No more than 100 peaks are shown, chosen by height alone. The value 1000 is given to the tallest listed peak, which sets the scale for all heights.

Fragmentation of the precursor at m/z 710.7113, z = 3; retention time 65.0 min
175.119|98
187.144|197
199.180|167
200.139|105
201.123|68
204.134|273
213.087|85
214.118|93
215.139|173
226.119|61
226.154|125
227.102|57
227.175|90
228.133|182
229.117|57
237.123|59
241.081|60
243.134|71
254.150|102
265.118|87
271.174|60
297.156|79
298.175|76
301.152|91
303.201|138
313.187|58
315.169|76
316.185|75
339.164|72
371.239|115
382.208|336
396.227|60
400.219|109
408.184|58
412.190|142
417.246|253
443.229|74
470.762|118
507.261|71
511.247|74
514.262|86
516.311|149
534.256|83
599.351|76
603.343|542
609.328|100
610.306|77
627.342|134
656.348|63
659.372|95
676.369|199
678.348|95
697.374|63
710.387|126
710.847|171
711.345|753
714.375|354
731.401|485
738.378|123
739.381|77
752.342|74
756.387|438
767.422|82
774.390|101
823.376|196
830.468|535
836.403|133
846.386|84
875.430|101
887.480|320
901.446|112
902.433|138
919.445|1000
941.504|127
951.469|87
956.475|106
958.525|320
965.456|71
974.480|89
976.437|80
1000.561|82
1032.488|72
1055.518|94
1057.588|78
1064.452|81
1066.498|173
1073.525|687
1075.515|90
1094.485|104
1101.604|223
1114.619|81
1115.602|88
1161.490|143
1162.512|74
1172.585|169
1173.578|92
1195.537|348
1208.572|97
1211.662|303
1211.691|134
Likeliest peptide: KQEQLEYPGVQVQSVNVGK
Confidence in the match: 0.99
Mods: none | Elemental formula: C93H152N26O31 | Precursor error: +0.2 ppm | Matched intensity: 55% | Protein match: Hemocyanin/hexamerin middle domain-containing protein (g.40483, A0A1B6FND4) | Residues: 438-456 | Observed mass: 2129.112 Da | Specificity: one end was not made by the enzyme | Order taken from the database: K1-Q4, G18-K19
Annotated peaks: 200.139 [internal-VQ-CO] | 204.134 [y2] | 214.118 [internal-VN] | 215.139 [internal-LE-CO] | 228.133 [internal-VQ] | 243.134 [internal-LE] | 254.150 [internal-PGV] | 301.152 [internal-SVN] | 303.201 [y3] | 313.187 [internal-VNV] | 382.208 [internal-PGVQ] | 400.219 [y4-NH3] | 417.246 [y4] | 470.762 [y9-H2O(2+)] | 514.262 [b4] | 516.311 [y5] | 534.256 [internal-QLEY] | 599.351 [a5] | 603.343 [y6] | 609.328 [b5-H2O] | 610.306 [b5-NH3] | 627.342 [b5] | 714.375 [y7-NH3] | 731.401 [y7] | 738.378 [b6-H2O] | 739.381 [b6-H2O 13C] | 756.387 [b6] | 830.468 [y8] | 901.446 [b7-H2O] | 902.433 [b7-NH3] | 919.445 [b7] | 941.504 [y9-NH3] | 958.525 [y9] | 1055.518 [b9-H2O] | 1057.588 [y10] | 1073.525 [b9] | 1114.619 [y11] | 1172.585 [b10] | 1173.578 [b10 13C] | 1211.662 [y12]

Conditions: Sample details: organism: Cuerna striata; material: spermatostyles (pooled from several males); extract: SDS-PAGE gel slice, in-gel tryptic digest; fraction: gel slice 2. Digestion: trypsin. The mass spectrometer used for acquisition was Orbitrap Fusion Lumos.